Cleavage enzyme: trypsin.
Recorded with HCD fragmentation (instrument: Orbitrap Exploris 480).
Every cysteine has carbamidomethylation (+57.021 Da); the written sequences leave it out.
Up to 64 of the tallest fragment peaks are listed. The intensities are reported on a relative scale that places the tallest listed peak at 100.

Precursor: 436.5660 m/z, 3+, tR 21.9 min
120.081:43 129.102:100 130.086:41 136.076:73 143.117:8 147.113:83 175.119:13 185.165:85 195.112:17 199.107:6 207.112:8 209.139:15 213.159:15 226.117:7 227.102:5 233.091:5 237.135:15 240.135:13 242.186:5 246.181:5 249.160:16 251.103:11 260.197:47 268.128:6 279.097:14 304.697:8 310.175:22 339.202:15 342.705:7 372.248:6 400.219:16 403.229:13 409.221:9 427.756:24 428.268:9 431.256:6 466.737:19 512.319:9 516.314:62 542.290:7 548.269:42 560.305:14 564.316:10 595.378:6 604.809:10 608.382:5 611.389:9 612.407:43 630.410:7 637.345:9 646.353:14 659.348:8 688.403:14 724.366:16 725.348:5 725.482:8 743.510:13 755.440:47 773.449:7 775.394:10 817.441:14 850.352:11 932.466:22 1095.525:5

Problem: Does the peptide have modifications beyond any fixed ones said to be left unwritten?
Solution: No, none to report.

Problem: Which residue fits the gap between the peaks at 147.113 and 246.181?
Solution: With a residue mass of 99.068, valine (V) matches the gap of 99.068.

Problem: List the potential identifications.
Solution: VIYDEKENAVK (99%)

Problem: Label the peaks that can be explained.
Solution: 147.113 [y1] | 246.181 [y2] | 431.256 [y4] | 560.305 [y5] | 688.403 [y6] | 817.441 [y7] | 409.221 [y7²⁺] | 932.466 [y8] | 466.737 [y8²⁺] | 1095.525 [y9] | 548.269 [y9²⁺] | 604.809 [y10²⁺] | 213.159 [b2] | 129.102 [y1-H2O] | 130.086 [y1-NH3] | 542.290 [y5-H2O] | 400.219 [y7-H2O²⁺] | 185.165 [a2] | 136.076 [imm. Y]

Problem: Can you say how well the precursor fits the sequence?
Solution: Calculated m/z 436.5662 implies an error of -0.5 ppm.